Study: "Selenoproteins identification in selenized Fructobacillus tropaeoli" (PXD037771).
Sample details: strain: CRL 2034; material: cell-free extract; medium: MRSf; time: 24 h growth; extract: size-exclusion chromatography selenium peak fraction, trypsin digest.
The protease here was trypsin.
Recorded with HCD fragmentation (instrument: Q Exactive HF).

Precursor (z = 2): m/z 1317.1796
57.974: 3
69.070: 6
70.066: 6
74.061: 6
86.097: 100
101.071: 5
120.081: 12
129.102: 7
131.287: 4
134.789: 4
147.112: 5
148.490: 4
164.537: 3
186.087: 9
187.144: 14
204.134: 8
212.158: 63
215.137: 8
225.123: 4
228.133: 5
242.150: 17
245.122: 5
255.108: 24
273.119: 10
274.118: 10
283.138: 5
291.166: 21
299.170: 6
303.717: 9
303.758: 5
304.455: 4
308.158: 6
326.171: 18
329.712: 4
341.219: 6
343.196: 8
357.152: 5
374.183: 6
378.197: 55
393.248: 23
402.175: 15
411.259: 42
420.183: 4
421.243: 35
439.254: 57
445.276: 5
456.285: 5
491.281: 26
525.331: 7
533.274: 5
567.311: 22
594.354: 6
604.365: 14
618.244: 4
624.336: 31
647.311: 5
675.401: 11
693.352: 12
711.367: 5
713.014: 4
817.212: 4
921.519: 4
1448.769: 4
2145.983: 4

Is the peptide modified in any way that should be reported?
Yes (cyclisation to pyroglutamate on the N-terminus).

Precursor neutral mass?
With 1.00728 as the proton mass, (m/z − 1.00728) × 2 = 2632.345 Da.

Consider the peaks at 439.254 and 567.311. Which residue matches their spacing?
The interval measures 128.057 and matches glutamine (Q), residue mass 128.059.

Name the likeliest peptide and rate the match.
[-17.0265]-QLTIQGSFINPNAFEDSLALLSSGK, probability 0.99

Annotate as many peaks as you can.
imm(P)	70.07
imm(T)	74.06
imm(L/I)	86.10
imm(Q)	101.07
imm(F)	120.08
y1-H2O	129.10
y1	147.11
QG internal	186.09
LT-CO internal	187.14
y2	204.13
LT internal	215.14
b2	225.12
IN internal	228.13
IQ internal	242.15
QGS-H2O internal	255.11
QGS internal	273.12
PNA internal	283.14
y3	291.17
IQG internal	299.17
b3-H2O	308.16
b3	326.17
TIQ internal	343.20
y4	378.20
a4	411.26
b4-H2O	421.24
b4	439.25
y5	491.28
b5	567.31
y6	604.37
b6	624.34
y7	675.40
b7-H2O	693.35
b7	711.37

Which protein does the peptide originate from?
Threonine dehydrogenase or Mannitol dehydrogenase (Mdh) (FTRO_0013510, A0A3F3GZ18), residues 275 to 299.

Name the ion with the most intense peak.
That peak, m/z 86.097, is imm(L/I): the immonium ion of leucine or isoleucine.

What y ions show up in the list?
y1, y2, y3, y4, y5, y6 and y7.

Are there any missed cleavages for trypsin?
Count: 0.